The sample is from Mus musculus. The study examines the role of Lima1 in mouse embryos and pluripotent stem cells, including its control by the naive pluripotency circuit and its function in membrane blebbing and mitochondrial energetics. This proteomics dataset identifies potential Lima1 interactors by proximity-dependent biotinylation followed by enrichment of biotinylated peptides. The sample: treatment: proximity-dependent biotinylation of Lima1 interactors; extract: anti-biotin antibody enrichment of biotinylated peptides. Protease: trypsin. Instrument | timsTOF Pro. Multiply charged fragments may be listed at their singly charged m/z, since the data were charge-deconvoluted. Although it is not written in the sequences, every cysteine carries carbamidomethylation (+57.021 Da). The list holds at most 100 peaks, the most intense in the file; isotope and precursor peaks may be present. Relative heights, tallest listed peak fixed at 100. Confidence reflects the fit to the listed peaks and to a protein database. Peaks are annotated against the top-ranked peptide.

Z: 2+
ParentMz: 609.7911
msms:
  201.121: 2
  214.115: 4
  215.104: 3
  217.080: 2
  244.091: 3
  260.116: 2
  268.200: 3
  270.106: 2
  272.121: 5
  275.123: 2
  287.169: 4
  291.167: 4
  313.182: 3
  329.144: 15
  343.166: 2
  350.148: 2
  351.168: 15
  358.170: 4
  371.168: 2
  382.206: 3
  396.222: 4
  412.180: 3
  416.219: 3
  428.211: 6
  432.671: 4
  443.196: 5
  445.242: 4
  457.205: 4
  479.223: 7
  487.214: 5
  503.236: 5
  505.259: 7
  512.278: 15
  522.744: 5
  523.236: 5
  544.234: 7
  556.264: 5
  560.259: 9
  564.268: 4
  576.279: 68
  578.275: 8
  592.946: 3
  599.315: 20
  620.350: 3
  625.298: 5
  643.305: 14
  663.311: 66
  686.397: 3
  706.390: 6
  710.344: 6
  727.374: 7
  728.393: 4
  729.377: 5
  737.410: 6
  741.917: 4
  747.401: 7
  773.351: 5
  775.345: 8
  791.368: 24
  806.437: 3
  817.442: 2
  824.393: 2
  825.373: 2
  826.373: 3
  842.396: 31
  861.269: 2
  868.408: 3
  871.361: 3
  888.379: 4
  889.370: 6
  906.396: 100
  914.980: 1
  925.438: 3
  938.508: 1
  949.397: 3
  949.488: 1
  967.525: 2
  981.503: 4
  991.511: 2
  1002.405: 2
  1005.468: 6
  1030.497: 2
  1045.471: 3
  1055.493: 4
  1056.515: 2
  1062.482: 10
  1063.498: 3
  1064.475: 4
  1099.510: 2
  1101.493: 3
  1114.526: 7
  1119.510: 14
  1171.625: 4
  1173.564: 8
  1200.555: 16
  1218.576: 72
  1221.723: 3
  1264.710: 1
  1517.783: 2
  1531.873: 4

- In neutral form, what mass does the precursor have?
  (m/z − 1.00728) × 2 = 1217.568 Da.

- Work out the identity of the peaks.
  351.168 -> y(3) +GM(ox)K, 479.223 -> y(4) +Q, 576.279 -> y(5) +P, 663.311 -> y(6) +S, 791.368 -> y(7) +Q, 906.396 -> y(8) +D, 1005.468 -> y(9) +V, 503.236 -> y(9)^2, 1062.482 -> y(10) +G, 1119.510 -> y(11) +G, 560.259 -> y(11)^2, 214.115 -> b(3) +VGG, 313.182 -> b(4) +V, 428.211 -> b(5) +D, 556.264 -> b(6) +Q, 643.305 -> b(7) +S, 868.408 -> b(9) +PQ, 925.438 -> b(10) +G, 287.169 -> y(3)-64, 512.278 -> y(5)-64, 599.315 -> y(6)-64, 727.374 -> y(7)-64, 773.351 -> y(7)-18, 842.396 -> y(8)-64, 888.379 -> y(8)-18, 889.370 -> y(8)-17, 1045.471 -> y(10)-17, 522.744 -> y(10)-18^2, 523.236 -> y(10)-17^2, 1101.493 -> y(11)-18, 625.298 -> b(7)-18, 1218.576 -> p, 215.104 -> internal VD, 244.091 -> internal DQ, 272.121 -> internal GVD, 329.144 -> internal GGVD

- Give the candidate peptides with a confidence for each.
  1. VGGVDQSPQGM(ox)K - confident, 99%